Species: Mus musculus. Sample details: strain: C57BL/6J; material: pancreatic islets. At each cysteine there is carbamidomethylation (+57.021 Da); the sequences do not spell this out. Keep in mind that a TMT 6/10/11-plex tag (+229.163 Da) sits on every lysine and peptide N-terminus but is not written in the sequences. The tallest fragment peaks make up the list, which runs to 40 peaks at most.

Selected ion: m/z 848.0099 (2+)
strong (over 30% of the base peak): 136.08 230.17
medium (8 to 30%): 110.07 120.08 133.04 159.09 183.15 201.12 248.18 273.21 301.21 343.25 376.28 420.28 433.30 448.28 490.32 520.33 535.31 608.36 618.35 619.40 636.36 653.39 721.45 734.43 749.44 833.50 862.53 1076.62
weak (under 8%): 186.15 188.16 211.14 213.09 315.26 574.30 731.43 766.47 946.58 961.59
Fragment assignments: 376.28 y1 +K, 433.30 y2 +G, 520.33 y3 +S, 619.40 y4 +V, 734.43 y5 +N[Deamidated], 833.50 y6 +V, 946.58 y7 +L, 301.21 b1 +A, 448.28 b2 +F, 535.31 b3 +S, 636.36 b4 +T, 749.44 b5 +L, 862.53 b6 +L, 961.59 b7 +V, 1076.62 b8 +N[Deamidated], 618.35 b4-H2O, 731.43 b5-H2O, 273.21 a1, 420.28 a2, 608.36 a4, 721.45 a5, 120.08 immonium F, 230.17 whole tag
Possible sequences:
* AFSTLLVN[Deamidated]VSGK [99%]
PTMs: deamidation on N8 | Error: +1.9 ppm | Share of listed intensity explained: 70% | Backbone bonds with an ion: 11 of 11